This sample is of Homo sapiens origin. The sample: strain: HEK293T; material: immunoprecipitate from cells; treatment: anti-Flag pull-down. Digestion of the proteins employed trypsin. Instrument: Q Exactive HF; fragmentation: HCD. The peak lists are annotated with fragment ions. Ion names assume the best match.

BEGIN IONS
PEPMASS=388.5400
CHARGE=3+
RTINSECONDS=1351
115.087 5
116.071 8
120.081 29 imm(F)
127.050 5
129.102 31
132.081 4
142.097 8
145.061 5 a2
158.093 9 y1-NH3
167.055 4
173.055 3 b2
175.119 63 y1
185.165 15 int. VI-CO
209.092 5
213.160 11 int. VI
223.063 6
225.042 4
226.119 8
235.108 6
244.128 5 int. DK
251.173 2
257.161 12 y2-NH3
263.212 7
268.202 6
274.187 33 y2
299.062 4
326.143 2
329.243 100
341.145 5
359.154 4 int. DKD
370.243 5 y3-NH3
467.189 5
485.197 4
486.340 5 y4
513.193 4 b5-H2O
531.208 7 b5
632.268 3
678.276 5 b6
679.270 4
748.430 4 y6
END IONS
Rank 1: (fo)-GSDKDFVIVR (likely, 80%)
Neutral mass: 1162.598 Da